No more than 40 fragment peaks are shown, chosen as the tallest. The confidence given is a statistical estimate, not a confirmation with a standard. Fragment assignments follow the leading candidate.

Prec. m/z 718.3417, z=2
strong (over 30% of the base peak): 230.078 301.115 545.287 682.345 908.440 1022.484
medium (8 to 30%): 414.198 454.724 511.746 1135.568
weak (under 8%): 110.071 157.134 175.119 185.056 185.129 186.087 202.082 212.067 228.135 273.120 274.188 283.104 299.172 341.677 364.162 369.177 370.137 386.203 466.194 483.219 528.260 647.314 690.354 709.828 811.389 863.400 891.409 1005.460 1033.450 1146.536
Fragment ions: Imm-H = 110.071, internal-AL-CO = 157.134, y1 = 175.119, internal-AL = 185.129, internal-NA = 186.087, a2 = 202.082, b2-H2O = 212.067, internal-LN = 228.135, b2 = 230.078, a3 = 273.120, b3-H2O = 283.104, internal-NAL = 299.172, b3 = 301.115, internal-PEH = 364.162, a4 = 386.203, b4 = 414.198, y7^2+ = 454.724, y8^2+ = 511.746, y4-NH3 = 528.260, y4 = 545.287, y5 = 682.345, prec-NH3^2+ = 709.828, y6 = 811.389, y7 = 908.440, y8-NH3 = 1005.460, y8 = 1022.484, y9 = 1135.568
Suggested sequence: DNALNPEHPC(+57.02)LR
Est. probability: 0.99
Not ruled out: nothing close
Formula: C59H94N20O20S
Intensity explained: 90%
Protein's organism: Dehalobacter restrictus

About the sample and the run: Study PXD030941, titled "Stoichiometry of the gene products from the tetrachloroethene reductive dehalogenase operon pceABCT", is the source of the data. The biological source of the sample is Dehalobacter restrictus. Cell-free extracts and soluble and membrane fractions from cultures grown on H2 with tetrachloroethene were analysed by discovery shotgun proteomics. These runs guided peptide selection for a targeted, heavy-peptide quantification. Sonication lysis, ultracentrifugation into soluble and membrane fractions, RapiGest, reduction/alkylation, Trypsin/LysC digestion, C18 stage tip; nanoLC C18 150 min gradient on Orbitrap Exploris 480, DDA top10 HCD. Proteolysis: trypsin. Spectra were recorded on Orbitrap Exploris 480 using HCD fragmentation.